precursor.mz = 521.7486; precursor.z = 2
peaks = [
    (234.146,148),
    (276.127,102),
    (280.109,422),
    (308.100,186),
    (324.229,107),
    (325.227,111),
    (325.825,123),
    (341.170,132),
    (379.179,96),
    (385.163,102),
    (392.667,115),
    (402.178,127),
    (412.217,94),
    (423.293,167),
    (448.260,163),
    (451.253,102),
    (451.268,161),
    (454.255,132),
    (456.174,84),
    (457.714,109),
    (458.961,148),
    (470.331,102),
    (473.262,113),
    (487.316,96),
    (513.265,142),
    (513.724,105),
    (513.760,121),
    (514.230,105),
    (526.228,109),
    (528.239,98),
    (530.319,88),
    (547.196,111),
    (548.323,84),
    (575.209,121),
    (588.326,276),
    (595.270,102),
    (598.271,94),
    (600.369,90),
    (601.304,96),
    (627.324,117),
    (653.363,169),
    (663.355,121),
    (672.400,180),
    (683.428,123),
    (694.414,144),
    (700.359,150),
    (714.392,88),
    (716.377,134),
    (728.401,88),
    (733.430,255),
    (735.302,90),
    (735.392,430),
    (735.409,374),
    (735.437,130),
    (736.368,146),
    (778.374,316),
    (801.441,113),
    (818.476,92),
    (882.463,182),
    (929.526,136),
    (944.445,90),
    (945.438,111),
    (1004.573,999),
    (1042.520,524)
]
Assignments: y3 +YIR at 451.268 | y4 +H at 588.326 | y5 +F at 735.392 | y6 +F at 882.463 | a2 at 280.109
Top candidate: C(cam)FFHYIR, 0.90
Modifications: carbamidomethylation on C1 | Explained intensity: 14% | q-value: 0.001 | From protein: ATP-dependent protease subunit (CCNA_01522, A0A0H3C7K1) | Species: Caulobacter vibrioides | Order not shown by the fragments: Y5-R7

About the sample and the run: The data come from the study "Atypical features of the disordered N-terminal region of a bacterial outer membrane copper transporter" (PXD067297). This one is from Caulobacter vibrioides NA1000. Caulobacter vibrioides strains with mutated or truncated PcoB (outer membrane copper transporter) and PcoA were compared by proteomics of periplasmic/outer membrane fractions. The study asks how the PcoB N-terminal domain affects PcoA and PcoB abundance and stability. Sample conditions: strain: NA1000; medium: PYE. The proteins underwent trypsin digestion. The mass spectrometer was timsTOF Pro.